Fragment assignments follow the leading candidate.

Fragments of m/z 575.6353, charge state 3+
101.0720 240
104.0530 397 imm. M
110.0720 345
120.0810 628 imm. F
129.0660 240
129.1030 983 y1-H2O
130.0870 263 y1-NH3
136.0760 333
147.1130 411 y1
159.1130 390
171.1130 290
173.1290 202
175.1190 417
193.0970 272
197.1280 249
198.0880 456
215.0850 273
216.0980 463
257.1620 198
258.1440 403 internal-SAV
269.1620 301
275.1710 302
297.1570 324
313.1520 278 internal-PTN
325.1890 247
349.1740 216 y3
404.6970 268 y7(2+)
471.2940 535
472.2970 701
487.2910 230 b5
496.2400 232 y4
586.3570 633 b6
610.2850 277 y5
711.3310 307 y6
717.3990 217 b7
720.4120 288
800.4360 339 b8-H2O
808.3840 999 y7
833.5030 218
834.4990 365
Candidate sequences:
- KVTSAVMTVPTNFSDK (99%)
Modifications: none
Molecular formula: C75H125N19O25S
Precursor mass error: +1.5 ppm
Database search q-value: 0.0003
Protein: Chaperone dnaK (NCU00692, Q7SHW2)

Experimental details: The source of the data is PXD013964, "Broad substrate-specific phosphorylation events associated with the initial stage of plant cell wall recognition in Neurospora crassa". The sample material stems from Neurospora crassa. The sample: strain: FGSC 2489; genotype: wild type; medium: Vogel's salts, pre-grown on 2% sucrose; treatment: cellobiose; dose: 0.5%; time: 2 minute. Protease: trypsin. Mass spectrometer used: Q Exactive.